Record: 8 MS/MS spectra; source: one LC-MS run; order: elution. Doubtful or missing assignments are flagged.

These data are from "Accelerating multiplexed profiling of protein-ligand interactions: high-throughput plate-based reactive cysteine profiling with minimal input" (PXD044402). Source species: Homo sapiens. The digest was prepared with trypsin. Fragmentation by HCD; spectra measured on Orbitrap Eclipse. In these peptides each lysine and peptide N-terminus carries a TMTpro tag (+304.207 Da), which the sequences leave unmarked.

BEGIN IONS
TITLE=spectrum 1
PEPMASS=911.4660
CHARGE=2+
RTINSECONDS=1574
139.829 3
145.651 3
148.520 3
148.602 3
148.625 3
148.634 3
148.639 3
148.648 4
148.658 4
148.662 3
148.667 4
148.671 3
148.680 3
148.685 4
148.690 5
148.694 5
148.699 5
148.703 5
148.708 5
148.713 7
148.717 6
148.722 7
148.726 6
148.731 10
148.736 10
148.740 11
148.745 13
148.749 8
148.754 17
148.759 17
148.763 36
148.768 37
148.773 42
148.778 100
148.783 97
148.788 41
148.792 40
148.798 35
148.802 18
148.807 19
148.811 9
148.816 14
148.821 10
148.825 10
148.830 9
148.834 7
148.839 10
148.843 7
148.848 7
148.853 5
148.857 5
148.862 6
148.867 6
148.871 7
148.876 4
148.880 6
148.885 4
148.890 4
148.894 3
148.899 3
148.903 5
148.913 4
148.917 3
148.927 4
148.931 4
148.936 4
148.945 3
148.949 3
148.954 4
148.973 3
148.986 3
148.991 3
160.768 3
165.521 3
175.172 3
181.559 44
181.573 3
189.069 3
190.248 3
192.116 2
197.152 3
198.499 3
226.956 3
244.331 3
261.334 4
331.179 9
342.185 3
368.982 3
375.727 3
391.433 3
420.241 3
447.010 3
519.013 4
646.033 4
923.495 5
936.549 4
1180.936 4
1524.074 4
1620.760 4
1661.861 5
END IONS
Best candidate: unidentified

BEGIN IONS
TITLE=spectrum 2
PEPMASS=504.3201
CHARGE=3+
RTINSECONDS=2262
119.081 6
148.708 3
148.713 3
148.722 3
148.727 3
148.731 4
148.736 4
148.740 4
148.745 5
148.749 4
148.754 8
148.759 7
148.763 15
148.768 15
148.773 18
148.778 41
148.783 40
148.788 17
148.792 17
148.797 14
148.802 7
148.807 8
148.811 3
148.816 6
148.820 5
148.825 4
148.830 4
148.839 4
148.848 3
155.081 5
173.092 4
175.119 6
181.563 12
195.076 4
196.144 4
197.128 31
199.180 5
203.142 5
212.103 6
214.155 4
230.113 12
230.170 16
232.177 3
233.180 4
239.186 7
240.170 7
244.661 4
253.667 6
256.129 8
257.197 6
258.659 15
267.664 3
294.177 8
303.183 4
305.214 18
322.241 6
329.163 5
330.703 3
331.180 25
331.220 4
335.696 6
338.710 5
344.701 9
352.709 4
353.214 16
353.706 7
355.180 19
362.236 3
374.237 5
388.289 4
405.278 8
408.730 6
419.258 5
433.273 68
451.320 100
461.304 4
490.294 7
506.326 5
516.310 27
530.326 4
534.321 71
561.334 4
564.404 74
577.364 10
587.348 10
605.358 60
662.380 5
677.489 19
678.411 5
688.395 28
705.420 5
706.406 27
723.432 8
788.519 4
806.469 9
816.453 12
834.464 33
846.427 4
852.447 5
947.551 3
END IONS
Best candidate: QTATQLLK
How sure: fairly high
Fragment annotation: y_1 +K at 451.320; y_2 +L at 564.404; y_3 +L at 677.489; b_1 +Q at 433.273; b_2 +T at 534.321; b_3 +A at 605.358; b_4 +T at 706.406; b_5 +Q at 834.464; b_6 +L at 947.551; y_4-NH3 at 788.519; b_2-H2O at 516.310; b_3-H2O at 587.348; b_4-H2O at 688.395; b_5-H2O at 816.453; a_1 at 405.278; a_2 at 506.326; a_3 at 577.364; a_4 at 678.411; a_5 at 806.469; internal TA-H2O at 155.081; internal TA at 173.092; internal TQ-H2O at 212.103; internal TQ at 230.113; intact tag at 305.214

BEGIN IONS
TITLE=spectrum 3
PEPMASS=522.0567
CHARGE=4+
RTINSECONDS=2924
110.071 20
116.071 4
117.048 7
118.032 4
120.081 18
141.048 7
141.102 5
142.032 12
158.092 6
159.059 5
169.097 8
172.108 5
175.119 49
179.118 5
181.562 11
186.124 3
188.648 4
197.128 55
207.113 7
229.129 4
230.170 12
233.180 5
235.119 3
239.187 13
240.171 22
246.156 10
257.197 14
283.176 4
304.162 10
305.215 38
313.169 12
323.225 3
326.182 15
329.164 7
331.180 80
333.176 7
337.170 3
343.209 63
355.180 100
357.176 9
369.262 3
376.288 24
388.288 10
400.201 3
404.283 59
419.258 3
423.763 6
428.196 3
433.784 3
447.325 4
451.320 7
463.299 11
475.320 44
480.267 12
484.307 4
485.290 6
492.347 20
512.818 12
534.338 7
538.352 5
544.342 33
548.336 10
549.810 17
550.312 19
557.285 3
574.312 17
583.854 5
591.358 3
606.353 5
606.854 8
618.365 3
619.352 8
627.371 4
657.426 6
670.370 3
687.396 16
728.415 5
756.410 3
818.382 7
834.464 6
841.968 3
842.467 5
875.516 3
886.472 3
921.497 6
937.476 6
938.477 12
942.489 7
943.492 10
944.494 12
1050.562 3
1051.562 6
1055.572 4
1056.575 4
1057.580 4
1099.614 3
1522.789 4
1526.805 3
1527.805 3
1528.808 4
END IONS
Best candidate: not identified

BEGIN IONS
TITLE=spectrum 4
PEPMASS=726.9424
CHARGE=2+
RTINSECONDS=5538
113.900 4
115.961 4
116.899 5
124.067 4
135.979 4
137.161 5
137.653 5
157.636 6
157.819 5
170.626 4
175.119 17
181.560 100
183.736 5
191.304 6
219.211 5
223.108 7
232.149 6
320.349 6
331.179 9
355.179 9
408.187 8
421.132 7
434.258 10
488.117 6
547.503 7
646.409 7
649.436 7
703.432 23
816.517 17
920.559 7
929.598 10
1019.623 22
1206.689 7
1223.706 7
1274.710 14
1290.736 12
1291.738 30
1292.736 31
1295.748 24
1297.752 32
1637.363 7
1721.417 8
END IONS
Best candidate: EVLGILVSYR
How sure: fairly high
Fragment annotation: y_1 +R at 175.119; y_8 at 920.559; y_9 +V at 1019.623; b_1 +E at 434.258; b_3 +VL at 646.409; b_4 +G at 703.432; b_5 +I at 816.517; b_6 +L at 929.598; y_3-NH3 at 408.187

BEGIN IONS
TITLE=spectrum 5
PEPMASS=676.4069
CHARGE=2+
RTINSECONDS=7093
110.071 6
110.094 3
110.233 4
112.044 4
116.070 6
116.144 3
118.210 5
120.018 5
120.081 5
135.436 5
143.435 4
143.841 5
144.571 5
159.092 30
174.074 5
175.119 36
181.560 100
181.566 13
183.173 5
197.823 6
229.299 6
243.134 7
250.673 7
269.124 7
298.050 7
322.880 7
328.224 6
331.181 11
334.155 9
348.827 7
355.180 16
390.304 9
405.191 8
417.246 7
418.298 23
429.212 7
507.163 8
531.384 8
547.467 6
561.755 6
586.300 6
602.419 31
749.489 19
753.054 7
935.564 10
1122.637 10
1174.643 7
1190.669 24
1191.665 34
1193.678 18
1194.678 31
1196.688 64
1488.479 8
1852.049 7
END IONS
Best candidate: LIAFWLER
How sure: fairly high
Fragment annotation: y_1 +R at 175.119; y_3 +LE at 417.246; b_1 +L at 418.298; b_2 +I at 531.384; b_3 +A at 602.419; b_4 +F at 749.489; b_5 +W at 935.564; y_4-NH3 at 586.300; a_1 at 390.304; internal AFW at 405.191; internal WLE at 429.212; imm. F at 120.081; imm. W at 159.092

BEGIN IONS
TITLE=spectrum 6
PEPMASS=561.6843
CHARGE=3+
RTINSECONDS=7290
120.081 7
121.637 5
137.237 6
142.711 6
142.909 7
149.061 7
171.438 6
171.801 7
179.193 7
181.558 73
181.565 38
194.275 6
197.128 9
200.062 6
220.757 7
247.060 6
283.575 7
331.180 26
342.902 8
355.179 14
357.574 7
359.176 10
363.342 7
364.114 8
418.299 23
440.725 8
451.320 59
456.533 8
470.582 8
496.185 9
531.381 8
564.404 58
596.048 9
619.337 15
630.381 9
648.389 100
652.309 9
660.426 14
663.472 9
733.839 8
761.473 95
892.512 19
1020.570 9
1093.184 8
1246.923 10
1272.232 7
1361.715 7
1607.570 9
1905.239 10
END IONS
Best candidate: ITELMQVLK
How sure: fairly high
Fragment annotation: y_1 +K at 451.320; y_2 +L at 564.404; y_3 +V at 663.472; b_1 +I at 418.299; b_3 +TE at 648.389; b_4 +L at 761.473; b_5 +M at 892.512; b_6 +Q at 1020.570; b_3-H2O at 630.381; internal MQV at 359.176

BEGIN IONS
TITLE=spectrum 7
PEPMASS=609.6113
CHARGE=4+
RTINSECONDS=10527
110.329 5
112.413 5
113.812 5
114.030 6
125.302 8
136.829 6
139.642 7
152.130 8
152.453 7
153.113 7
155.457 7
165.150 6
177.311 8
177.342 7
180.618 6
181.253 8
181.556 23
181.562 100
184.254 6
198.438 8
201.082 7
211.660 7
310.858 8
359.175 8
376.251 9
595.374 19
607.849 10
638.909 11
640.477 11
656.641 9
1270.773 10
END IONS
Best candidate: unassigned

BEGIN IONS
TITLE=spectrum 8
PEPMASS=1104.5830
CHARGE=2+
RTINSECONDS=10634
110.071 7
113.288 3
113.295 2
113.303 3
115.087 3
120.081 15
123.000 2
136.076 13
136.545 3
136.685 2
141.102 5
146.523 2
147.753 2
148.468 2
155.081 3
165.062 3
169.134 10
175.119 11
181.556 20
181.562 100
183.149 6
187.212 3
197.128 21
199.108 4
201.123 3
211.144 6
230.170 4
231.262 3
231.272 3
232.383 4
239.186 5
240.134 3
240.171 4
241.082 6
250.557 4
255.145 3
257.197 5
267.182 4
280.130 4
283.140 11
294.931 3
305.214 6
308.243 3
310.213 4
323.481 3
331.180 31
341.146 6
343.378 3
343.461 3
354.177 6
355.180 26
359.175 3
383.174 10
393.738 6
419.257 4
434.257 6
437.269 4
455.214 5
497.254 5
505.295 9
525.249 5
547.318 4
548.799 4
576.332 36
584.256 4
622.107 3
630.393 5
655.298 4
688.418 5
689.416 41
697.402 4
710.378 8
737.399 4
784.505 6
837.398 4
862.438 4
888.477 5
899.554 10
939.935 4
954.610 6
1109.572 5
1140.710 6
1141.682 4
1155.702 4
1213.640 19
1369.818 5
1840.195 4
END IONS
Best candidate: unidentified